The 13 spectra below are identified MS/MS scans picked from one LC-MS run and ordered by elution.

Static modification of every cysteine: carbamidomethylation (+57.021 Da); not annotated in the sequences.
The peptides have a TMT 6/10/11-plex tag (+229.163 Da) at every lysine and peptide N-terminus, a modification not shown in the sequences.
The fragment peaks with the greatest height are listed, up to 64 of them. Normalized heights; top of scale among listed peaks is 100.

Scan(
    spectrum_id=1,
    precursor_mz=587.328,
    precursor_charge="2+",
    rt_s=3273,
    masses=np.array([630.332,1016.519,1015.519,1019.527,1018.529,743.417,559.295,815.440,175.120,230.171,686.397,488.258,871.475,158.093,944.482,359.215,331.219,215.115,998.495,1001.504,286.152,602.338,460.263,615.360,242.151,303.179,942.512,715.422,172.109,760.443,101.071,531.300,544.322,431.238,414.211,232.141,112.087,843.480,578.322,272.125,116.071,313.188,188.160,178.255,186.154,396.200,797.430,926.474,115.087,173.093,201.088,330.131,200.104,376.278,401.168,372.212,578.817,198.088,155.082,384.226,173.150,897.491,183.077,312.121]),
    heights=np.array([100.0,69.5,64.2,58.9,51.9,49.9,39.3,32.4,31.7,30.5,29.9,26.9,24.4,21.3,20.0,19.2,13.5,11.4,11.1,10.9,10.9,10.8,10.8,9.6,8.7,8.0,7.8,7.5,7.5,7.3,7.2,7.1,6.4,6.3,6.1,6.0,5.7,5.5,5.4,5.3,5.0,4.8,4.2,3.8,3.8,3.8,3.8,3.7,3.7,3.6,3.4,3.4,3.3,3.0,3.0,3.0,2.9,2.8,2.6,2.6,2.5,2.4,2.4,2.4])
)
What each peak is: 175.120: y1; 232.141: y2; 303.179: y3; 431.238: y4; 544.322: y5; 615.360: y6; 686.397: y7; 815.440: y8; 359.215: b1; 488.258: b2; 559.295: b3; 630.332: b4; 743.417: b5; 871.475: b6; 942.512: b7; 158.093: y1-NH3; 215.115: y2-NH3; 286.152: y3-NH3; 414.211: y4-NH3; 797.430: y8-H2O; 331.219: a1; 460.263: a2; 531.300: a3; 602.338: a4; 715.422: a5; 843.480: a6; 578.322: parent-H2O++; 578.817: parent-NH3++; 172.109: int QA-CO; 173.093: int EA-CO; 183.077: int EA-H2O; 200.104: int QA; 201.088: int EA; 242.151: int LQ; 272.125: int EAA; 313.188: int ALQ; 384.226: int AALQ; 101.071: Q immonium; 112.087: R-NH3 immonium; 230.171: cleaved tag
Candidate peptides:
  EEAALQAGR [99%]

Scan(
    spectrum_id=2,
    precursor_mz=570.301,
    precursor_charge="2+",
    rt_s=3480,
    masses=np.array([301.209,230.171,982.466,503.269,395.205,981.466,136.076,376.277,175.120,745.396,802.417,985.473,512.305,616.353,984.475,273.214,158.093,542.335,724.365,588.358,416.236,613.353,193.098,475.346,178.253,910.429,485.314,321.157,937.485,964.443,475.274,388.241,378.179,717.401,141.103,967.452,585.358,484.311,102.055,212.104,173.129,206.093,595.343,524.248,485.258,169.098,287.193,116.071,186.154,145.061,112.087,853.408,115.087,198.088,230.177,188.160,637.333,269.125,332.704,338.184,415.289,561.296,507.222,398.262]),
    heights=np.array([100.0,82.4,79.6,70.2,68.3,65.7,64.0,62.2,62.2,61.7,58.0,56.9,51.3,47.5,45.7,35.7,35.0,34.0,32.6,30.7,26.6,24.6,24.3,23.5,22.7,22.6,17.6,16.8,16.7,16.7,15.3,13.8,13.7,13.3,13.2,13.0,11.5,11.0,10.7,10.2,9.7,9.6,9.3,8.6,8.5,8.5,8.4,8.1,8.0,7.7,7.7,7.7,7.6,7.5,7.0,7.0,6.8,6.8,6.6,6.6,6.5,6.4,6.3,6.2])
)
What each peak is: 175.120: y1; 338.184: y2; 395.205: y3; 524.248: y4; 637.333: y5; 724.365: y6; 853.408: y7; 287.193: b1; 416.236: b2; 503.269: b3; 616.353: b4; 745.396: b5; 802.417: b6; 158.093: y1-NH3; 321.157: y2-NH3; 378.179: y3-NH3; 507.222: y4-NH3; 485.258: b3-H2O; 388.241: a2; 475.274: a3; 588.358: a4; 717.401: a5; 561.296: parent-H2O++; 102.055: E immonium; 112.087: R-NH3 immonium; 136.076: Y immonium; 230.171: cleaved tag
Candidate peptides:
  GESIEGYR [99%]

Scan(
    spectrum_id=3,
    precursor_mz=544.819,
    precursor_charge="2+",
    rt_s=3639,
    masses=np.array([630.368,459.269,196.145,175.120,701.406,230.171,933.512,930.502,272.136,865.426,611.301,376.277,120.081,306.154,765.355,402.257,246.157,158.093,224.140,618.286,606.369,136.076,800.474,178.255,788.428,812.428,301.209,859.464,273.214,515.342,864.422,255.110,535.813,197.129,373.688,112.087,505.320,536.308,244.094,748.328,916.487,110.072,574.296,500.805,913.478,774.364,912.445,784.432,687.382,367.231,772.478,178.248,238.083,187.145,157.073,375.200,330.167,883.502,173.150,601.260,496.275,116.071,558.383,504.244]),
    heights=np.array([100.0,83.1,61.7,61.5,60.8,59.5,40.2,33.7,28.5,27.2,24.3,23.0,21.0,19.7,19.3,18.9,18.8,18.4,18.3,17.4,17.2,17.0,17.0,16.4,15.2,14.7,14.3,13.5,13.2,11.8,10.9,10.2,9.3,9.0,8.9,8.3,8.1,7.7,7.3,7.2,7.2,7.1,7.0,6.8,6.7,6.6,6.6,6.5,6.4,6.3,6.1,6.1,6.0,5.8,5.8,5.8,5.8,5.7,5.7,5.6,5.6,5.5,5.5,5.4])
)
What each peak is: 175.120: y1; 459.269: y4; 574.296: y5; 687.382: y6; 788.428: y7; 301.209: b1; 402.257: b2; 515.342: b3; 630.368: b4; 701.406: b5; 800.474: b6; 158.093: y1-NH3; 272.136: y2-NH3; 273.214: a1; 772.478: a6; 535.813: parent-H2O++; 536.308: parent-NH3++; 330.167: int TLD; 112.087: R-NH3 immonium; 230.171: cleaved tag
Candidate peptides:
  ATLDAVNR [99%]

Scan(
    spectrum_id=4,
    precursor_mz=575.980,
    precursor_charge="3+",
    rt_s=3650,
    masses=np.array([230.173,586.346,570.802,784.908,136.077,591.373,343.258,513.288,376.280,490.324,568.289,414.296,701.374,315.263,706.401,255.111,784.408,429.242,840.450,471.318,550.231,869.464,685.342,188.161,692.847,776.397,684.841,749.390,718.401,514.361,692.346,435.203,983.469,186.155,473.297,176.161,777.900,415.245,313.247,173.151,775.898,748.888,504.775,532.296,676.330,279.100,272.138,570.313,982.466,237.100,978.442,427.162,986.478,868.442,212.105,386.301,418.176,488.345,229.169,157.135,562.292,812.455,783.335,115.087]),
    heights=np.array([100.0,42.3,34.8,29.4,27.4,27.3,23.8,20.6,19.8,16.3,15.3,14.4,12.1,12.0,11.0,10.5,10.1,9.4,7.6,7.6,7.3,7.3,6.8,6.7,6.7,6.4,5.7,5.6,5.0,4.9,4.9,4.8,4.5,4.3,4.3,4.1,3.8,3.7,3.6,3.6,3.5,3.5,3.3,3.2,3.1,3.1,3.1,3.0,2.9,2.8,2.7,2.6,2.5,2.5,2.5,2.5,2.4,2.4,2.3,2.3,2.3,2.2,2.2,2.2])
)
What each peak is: 376.280: y1; 490.324: y2; 591.373: y3; 706.401: y4; 869.464: y5; 513.288: y6++; 570.802: y7++; 692.346: y10++; 343.258: b1; 414.296: b2; 471.318: b3; 586.346: b4; 701.374: b5; 429.242: b6++; 568.289: b8++; 473.297: y2-NH3; 504.775: y6-NH3++; 562.292: y7-NH3++; 840.450: b6-NH3; 315.263: a1; 386.301: a2; 570.313: parent-NH3+++; 272.138: int DR; 279.100: int YD; 435.203: int DRY; 550.231: int DDRY; 136.077: Y immonium; 230.173: cleaved tag; 692.847: y10++ M+1
Candidate peptides:
  LAGDDRYDTNK [99%]

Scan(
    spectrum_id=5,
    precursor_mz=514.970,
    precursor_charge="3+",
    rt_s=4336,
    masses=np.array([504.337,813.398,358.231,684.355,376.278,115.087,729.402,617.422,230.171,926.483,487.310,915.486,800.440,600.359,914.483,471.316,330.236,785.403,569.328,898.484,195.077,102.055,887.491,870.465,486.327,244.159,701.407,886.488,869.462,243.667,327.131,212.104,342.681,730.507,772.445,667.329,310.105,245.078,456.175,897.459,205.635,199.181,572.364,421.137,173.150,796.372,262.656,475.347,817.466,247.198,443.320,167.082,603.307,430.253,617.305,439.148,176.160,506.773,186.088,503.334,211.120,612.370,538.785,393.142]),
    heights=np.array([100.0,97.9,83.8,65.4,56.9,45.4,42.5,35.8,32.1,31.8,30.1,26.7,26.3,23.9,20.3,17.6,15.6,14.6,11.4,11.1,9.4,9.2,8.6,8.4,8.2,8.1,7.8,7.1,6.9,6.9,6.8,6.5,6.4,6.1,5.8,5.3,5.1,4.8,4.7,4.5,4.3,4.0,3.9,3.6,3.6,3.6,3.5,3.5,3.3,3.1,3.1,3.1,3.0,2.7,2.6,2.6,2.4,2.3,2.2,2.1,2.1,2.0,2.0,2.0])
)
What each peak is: 376.278: y1; 504.337: y2; 617.422: y3; 730.507: y4; 358.231: b1; 569.328: b3; 684.355: b4; 813.398: b5; 926.483: b6; 486.327: y2-H2O; 487.310: y2-NH3; 244.159: y2-NH3++; 667.329: b4-NH3; 796.372: b5-NH3; 330.236: a1; 785.403: a5; 898.484: a6; 212.104: int PN; 245.078: int DE; 327.131: int PND; 456.175: int PNDE; 102.055: E immonium; 230.171: cleaved tag
Candidate peptides:
  QPNDELIQK [99%]

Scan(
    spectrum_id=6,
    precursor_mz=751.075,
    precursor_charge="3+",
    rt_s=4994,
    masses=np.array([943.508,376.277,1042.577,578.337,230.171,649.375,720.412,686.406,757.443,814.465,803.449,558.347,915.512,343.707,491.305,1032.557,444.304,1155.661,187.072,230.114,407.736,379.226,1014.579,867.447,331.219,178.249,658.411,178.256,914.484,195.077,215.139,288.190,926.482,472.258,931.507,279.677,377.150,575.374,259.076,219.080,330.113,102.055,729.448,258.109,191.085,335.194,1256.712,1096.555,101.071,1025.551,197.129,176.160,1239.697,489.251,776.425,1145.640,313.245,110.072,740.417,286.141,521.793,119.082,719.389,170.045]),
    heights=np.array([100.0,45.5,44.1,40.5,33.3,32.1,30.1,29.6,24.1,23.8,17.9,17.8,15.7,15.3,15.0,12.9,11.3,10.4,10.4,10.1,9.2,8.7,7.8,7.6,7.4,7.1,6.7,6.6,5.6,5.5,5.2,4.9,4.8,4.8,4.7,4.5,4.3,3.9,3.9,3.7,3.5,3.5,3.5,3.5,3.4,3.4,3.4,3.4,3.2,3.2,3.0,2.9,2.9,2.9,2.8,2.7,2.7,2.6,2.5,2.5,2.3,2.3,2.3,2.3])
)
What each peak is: 376.277: y1; 491.305: y2; 578.337: y3; 649.375: y4; 720.412: y5; 867.447: y6; 1096.555: y8; 331.219: b1; 444.304: b2; 558.347: b3; 686.406: b4; 757.443: b5; 814.465: b6; 943.508: b7; 1042.577: b8; 1155.661: b9; 1256.712: b10; 803.449: y6-CH4SO; 931.507: y7-CH4SO; 489.251: y7-H2O++; 1032.557: y8-CH4SO; 1145.640: y9-CH4SO; 740.417: b5-NH3; 926.482: b7-NH3; 1025.551: b8-NH3; 658.411: a4; 729.448: a5; 915.512: a7; 1014.579: a8; 187.072: int GE; 191.085: int M[Oxidation]A-CO; 197.129: int IT-H2O; 215.139: int IT; 219.080: int M[Oxidation]A; 230.114: int TQ; 258.109: int AGE; 286.141: int GEV; 377.150: int TQM[Oxidation]; 101.071: Q immonium; 102.055: E immonium; 230.171: cleaved tag
Candidate peptides:
  TLNQAGEVITQM[Oxidation]AASDK [99%]

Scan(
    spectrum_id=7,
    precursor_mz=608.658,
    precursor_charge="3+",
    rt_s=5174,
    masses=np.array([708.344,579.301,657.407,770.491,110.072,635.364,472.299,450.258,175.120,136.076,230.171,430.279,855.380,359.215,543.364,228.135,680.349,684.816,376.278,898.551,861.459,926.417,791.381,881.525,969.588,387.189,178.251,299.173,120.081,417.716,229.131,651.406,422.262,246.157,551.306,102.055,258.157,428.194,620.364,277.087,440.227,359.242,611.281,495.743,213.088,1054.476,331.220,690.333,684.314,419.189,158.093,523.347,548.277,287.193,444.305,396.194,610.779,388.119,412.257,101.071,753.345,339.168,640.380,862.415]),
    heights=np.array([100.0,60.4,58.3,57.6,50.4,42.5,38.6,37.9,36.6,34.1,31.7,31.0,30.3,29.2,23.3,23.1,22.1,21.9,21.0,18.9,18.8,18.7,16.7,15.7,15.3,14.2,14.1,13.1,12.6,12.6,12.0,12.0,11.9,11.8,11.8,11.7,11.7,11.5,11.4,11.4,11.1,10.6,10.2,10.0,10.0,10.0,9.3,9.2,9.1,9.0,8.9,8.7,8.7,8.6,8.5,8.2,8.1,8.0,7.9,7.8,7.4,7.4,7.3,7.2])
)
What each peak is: 175.120: y1; 246.157: y2; 359.242: y3; 430.279: y4; 543.364: y5; 657.407: y6; 770.491: y7; 898.551: y8; 969.588: y9; 287.193: b1; 450.258: b2; 579.301: b3; 708.344: b4; 855.380: b5; 926.417: b6; 1054.476: b7; 158.093: y1-NH3; 229.131: y2-NH3; 640.380: y6-NH3; 881.525: y8-NH3; 690.333: b4-H2O; 791.381: b5-CH4SO; 862.415: b6-CH4SO; 422.262: a2; 551.306: a3; 680.349: a4; 228.135: int LN; 277.087: int EM[Oxidation]; 299.173: int NLA; 412.257: int LNLA; 101.071: Q immonium; 102.055: E immonium; 136.076: Y immonium; 230.171: cleaved tag
Candidate peptides:
  GYEEM[Oxidation]AQLNLAIAR [99%]

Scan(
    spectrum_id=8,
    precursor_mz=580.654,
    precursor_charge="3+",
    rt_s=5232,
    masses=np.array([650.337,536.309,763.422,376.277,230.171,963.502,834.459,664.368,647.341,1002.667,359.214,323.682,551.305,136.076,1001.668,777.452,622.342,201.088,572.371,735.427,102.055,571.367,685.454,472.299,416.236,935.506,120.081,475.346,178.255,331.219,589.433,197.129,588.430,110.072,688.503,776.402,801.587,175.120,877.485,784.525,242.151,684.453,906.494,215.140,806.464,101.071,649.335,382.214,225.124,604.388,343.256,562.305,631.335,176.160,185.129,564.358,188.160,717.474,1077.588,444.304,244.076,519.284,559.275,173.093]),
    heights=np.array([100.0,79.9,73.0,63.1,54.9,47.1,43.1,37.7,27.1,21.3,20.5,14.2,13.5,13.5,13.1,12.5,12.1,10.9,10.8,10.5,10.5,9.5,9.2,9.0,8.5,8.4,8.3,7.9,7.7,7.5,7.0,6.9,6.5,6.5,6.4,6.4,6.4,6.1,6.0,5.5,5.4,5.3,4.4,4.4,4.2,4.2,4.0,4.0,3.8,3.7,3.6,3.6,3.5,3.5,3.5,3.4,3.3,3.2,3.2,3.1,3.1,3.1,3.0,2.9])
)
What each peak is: 376.277: y1; 536.309: y2; 664.368: y3; 777.452: y4; 906.494: y5; 359.214: b1; 416.236: b2; 650.337: b4; 763.422: b5; 834.459: b6; 963.502: b7; 519.284: y2-NH3; 647.341: y3-NH3; 331.219: a1; 551.305: a3; 622.342: a4; 735.427: a5; 806.464: a6; 935.506: a7; 173.093: int AE-CO; 185.129: int AL; 201.088: int AE; 242.151: int LQ; 101.071: Q immonium; 102.055: E immonium; 136.076: Y immonium; 230.171: cleaved tag
Candidate peptides:
  EGYALAELQCK [99%]

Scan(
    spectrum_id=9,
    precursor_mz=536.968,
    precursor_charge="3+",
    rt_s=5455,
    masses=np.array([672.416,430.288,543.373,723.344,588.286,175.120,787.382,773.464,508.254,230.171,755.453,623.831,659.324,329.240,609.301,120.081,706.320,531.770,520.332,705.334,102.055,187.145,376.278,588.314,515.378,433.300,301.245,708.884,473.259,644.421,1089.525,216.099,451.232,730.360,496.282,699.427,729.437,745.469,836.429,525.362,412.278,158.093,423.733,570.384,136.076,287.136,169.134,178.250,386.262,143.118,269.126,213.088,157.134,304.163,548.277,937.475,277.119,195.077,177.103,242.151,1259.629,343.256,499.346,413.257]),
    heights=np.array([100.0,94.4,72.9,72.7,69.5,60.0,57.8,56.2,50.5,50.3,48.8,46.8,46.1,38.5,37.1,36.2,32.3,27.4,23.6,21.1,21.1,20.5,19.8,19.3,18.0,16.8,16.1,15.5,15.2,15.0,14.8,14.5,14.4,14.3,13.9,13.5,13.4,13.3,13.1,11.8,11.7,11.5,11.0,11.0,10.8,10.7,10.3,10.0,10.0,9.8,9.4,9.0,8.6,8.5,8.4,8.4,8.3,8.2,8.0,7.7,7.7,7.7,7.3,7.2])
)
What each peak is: 175.120: y1; 304.163: y2; 451.232: y3; 508.254: y4; 609.301: y5; 723.344: y6; 836.429: y7; 937.475: y8; 329.240: b1; 430.288: b2; 543.373: b3; 672.416: b4; 773.464: b5; 158.093: y1-NH3; 287.136: y2-NH3; 705.334: y6-H2O; 706.320: y6-NH3; 412.278: b2-H2O; 525.362: b3-H2O; 755.453: b5-H2O; 301.245: a1; 515.378: a3; 644.421: a4; 745.469: a5; 216.099: int NT; 277.119: int FE; 102.055: E immonium; 120.081: F immonium; 230.171: cleaved tag
Candidate peptides:
  VTIETLNTGFER [99%]

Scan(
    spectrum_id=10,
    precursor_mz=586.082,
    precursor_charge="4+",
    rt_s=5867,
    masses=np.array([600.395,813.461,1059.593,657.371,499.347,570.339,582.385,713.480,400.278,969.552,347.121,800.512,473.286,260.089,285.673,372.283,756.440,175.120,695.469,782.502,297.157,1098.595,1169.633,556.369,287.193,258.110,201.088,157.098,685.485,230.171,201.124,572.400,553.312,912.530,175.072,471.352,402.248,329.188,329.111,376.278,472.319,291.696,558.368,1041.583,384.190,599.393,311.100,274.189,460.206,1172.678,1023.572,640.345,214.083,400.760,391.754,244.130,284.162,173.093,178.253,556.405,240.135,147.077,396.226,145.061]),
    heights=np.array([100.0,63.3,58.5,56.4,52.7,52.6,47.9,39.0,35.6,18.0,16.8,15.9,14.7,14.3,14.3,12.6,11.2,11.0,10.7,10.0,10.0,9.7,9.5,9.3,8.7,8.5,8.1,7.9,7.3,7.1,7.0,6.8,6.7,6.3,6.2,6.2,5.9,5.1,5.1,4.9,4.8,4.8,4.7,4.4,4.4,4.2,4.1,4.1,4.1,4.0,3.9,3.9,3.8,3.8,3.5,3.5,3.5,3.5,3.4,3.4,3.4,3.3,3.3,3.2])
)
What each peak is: 175.120: y1; 274.189: y2; 402.248: y3; 473.286: y4; 570.339: y5; 285.673: y5++; 657.371: y6; 329.188: y6++; 756.440: y7; 813.461: y8; 912.530: y9; 969.552: y10; 1098.595: y11; 1169.633: y12; 287.193: b1; 400.278: b2; 499.347: b3; 600.395: b4; 713.480: b5; 800.512: b6; 1059.593: b9; 1172.678: b10; 553.312: y5-NH3; 640.345: y6-NH3; 582.385: b4-H2O; 695.469: b5-H2O; 782.502: b6-H2O; 1041.583: b9-H2O; 372.283: a2; 471.352: a3; 572.400: a4; 685.485: a5; 145.061: int SG; 147.077: int SS-CO; 157.098: int GV; 173.093: int AE-CO; 175.072: int SS; 201.088: int AE; 201.124: int VT; 244.130: int GVS; 258.110: int AEG; 260.089: int SGD; 284.162: int VSP; 297.157: int PAQ; 347.121: int SSGD; 384.190: int SPAQ; 396.226: int PAQV; 230.171: cleaved tag
Candidate peptides:
  GIVTISSGDIAEGVGVSPAQVR [99%]

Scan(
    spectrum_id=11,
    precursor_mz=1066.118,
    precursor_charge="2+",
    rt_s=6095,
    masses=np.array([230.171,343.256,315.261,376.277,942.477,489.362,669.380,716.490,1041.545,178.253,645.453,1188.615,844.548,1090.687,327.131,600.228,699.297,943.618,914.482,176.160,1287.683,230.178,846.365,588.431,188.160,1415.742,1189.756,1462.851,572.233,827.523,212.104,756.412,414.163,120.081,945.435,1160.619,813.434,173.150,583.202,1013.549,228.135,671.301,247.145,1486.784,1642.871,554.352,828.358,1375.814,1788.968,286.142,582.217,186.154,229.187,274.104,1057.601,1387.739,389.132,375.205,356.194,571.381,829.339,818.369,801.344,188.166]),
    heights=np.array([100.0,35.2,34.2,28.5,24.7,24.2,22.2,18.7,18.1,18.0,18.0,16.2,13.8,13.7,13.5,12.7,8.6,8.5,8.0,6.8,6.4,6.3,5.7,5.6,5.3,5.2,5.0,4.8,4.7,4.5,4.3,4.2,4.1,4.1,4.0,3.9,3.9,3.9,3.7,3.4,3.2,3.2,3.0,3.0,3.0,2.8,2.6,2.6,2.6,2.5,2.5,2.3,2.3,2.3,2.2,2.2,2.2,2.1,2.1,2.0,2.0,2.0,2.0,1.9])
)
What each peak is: 376.277: y1; 489.362: y2; 588.431: y3; 645.453: y4; 716.490: y5; 844.548: y6; 943.618: y7; 1090.687: y8; 1189.756: y9; 1375.814: y11; 1462.851: y12; 1788.968: y15; 343.256: b1; 554.352: b3; 669.380: b4; 756.412: b5; 813.434: b6; 942.477: b7; 1041.545: b8; 1188.615: b9; 1287.683: b10; 1415.742: b11; 1486.784: b12; 1642.871: b14; 827.523: y6-NH3; 315.261: a1; 914.482: a7; 1013.549: a8; 1160.619: a9; 1387.739: a11; 1057.601: parent-NH3++; 212.104: int PN; 228.135: int VQ; 247.145: int VF; 274.104: int SGE; 286.142: int GEV; 327.131: int PND; 356.194: int VQAG; 375.205: int FVQ; 389.132: int DSGE; 414.163: int PNDS; 600.228: int PNDSGE; 120.081: F immonium; 230.171: cleaved tag
Candidate peptides:
  LPNDSGEVFVQAGVIK [99%]

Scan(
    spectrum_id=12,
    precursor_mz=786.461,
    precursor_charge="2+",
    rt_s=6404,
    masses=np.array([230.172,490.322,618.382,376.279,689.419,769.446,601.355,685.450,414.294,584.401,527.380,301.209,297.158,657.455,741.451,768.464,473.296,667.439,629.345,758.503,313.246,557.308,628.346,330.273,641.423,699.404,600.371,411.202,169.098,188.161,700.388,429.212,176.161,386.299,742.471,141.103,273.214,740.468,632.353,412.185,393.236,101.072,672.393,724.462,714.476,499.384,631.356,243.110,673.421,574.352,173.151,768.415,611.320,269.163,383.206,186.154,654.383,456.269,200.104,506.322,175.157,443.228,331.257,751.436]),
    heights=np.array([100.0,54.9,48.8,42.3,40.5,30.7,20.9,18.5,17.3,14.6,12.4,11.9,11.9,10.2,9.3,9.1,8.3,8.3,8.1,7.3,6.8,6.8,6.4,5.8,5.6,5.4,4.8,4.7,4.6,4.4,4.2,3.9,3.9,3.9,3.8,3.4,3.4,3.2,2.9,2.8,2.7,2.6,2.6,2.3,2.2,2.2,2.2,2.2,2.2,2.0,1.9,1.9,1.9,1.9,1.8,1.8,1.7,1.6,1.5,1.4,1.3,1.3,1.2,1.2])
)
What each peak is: 376.279: y1; 393.236: b1; 506.322: b2; 768.415: b4; 673.421: y4-H2O; 230.172: cleaved tag
Candidate peptides:
  YIFDLSVEK [90%]

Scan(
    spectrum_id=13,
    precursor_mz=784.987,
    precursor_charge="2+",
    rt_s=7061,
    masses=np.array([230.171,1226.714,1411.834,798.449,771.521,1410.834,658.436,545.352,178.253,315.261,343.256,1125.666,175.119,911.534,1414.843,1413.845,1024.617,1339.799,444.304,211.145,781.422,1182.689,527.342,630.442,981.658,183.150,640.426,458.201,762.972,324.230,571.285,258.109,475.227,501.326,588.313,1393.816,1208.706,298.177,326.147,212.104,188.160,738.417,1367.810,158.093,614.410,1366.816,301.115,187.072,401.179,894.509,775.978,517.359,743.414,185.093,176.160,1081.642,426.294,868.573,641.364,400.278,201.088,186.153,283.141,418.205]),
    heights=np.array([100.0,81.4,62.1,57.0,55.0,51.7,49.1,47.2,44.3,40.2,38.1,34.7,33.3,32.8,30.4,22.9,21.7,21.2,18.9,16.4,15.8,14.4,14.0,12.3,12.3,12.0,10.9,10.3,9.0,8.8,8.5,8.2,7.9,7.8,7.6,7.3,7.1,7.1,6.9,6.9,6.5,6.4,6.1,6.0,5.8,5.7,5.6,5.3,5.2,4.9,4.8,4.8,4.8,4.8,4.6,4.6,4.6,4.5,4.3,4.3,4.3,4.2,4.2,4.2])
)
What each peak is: 175.119: y1; 418.205: y4; 475.227: y5; 588.313: y6; 798.449: y8; 911.534: y9; 1024.617: y10; 1125.666: y11; 1226.714: y12; 343.256: b1; 444.304: b2; 545.352: b3; 658.436: b4; 771.521: b5; 868.573: b6; 981.658: b7; 158.093: y1-NH3; 401.179: y4-NH3; 458.201: y5-NH3; 571.285: y6-NH3; 781.422: y8-NH3; 894.509: y9-NH3; 1208.706: y12-H2O; 426.294: b2-H2O; 527.342: b3-H2O; 640.426: b4-H2O; 315.261: a1; 517.359: a3; 630.442: a4; 775.978: parent-H2O++; 183.150: int LP-CO; 187.072: int GE; 211.145: int LP; 301.115: int GGGE; 324.230: int ILP; 230.171: cleaved tag
Candidate peptides:
  ITTILPILGGGER [99%]

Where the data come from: The sample material stems from Desulfitobacterium hafniense DCB-2. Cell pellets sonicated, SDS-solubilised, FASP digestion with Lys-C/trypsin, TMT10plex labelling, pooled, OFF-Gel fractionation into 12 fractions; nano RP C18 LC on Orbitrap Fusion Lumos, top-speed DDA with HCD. Sample details: strain: DCB-2; material: cells; extract: OFF-Gel peptide fraction; fraction: 02. Digestion protease: trypsin. Spectra from Orbitrap Fusion Lumos, fragmentation method HCD.